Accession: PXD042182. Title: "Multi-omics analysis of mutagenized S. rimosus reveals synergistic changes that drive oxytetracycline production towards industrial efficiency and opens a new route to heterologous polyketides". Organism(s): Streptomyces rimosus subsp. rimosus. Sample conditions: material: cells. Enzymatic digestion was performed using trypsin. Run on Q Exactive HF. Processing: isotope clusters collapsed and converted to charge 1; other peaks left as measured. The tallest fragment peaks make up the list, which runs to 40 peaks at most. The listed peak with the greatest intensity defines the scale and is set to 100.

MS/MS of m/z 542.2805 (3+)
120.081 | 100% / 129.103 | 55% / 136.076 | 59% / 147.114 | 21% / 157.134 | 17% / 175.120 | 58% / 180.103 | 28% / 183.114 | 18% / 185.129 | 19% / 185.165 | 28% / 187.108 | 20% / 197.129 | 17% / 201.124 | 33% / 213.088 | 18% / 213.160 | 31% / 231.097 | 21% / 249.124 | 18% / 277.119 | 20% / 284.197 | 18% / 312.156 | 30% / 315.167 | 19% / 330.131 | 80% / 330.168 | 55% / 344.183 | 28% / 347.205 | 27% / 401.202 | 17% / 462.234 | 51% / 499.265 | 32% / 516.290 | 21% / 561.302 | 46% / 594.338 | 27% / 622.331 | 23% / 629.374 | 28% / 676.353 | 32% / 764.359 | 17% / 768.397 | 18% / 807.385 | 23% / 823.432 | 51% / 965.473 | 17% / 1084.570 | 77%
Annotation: 175.120 [y1 +R]; 347.205 [y3 +TA]; 462.234 [y4 +D]; 561.302 [y5 +V]; 187.108 [b2 +SV]; 622.331 [b5 +H(cam)LQ]; 965.473 [b8 +LDD]; 594.338 [a5]
Best match: SVH(cam)LQLDDVVDTAR
Estimated confidence: long shot, 25%
Other possibilities: (cam)-SVHLQLDDVVDTAR - long shot, 10%
The doubt is over which residue is modified.
Observed mass: 1623.820 Da